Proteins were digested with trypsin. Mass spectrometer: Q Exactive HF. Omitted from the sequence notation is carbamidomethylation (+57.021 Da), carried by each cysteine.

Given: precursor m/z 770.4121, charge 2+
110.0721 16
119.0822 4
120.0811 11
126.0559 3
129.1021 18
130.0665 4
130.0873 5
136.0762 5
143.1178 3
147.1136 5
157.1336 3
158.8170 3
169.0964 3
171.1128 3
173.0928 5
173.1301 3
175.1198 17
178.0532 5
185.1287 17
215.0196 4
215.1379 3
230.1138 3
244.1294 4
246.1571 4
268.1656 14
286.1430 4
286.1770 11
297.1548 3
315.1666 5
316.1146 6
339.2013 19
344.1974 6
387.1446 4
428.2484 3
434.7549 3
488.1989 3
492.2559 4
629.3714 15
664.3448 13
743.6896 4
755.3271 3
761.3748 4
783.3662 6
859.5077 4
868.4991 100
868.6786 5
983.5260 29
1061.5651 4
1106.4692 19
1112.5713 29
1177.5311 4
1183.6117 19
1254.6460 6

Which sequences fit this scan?
ALTAAEDPAAGAAALAR
Reliability: secure, 99%

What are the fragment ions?
157.1336  a2
169.0964  internal PA
173.0928  internal TA
175.1198  y1
185.1287  b2
215.1379  internal LT
244.1294  internal TAA
246.1571  y2
268.1656  b3-H2O
286.1770  b3
297.1548  internal PAAG
316.1146  internal AED
339.2013  b4-H2O
428.2484  b5
434.7549  y10 2+
629.3714  y7
868.4991  y10
983.5260  y11
1112.5713  y12
1183.6117  y13
1254.6460  y14

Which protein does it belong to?
Thiamine-phosphate synthase (thiE, Q0RFM7), residues 200 to 216.

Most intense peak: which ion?
The ion observed at m/z 868.4991 is y10. It represents the last 10 residues (PAAGAAALAR), charge 1+.